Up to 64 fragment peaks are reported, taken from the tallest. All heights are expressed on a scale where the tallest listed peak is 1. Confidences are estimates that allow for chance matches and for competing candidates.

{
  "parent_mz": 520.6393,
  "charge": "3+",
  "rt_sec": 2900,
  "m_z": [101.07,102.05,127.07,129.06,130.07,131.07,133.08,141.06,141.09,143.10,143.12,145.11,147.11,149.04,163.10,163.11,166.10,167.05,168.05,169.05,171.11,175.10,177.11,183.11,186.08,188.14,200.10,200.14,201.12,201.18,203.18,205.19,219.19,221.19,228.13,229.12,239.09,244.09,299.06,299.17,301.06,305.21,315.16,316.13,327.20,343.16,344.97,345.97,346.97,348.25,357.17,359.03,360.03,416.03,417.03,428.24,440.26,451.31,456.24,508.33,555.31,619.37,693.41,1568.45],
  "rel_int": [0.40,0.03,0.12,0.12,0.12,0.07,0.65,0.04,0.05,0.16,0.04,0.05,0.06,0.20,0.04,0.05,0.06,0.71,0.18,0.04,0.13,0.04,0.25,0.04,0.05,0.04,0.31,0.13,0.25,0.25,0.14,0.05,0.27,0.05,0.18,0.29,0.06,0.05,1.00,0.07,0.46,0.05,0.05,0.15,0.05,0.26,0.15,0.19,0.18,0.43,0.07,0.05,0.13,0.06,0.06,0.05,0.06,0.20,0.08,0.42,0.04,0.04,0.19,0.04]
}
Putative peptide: VENLVAQLGQGK(itraq8) (0.99)
PTMs: an iTRAQ 8-plex tag on K12
Formula: C61[13C]7H118N19[15N]O21
Calculated monoisotopic mass: 1558.8986 Da
Bonds covered: 7 of 11
Protein match: Odorant-binding protein 44a, isoform A (Obp44a, Q7K084)
Position in protein: 83-94
Species: Drosophila melanogaster
Order not shown by the fragments: V1-E2, A6-L8, G9-Q10
Marked peaks:
451.31	y1
508.33	y2
693.41	y4
229.12	b2
343.16	b3
456.24	b4
555.31	b5
619.37	y3-NH3
201.12	a2
315.16	a3
428.24	a4
101.07	immonium Q
102.05	immonium E

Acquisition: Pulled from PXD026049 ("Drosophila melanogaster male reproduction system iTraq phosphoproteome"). Sample species: Drosophila melanogaster. Sample details: material: male reproductive system (testis, accessory gland, ejaculatory duct, ejaculatory bulb); extract: TiO2 phosphopeptide enrichment; mixed conditions: Wolbachia wMel-infected and uninfected males, 3 replicates each. Peptides were generated by digestion with trypsin. The peptide ions were fragmented by HCD; the mass spectrometer was Q Exactive HF.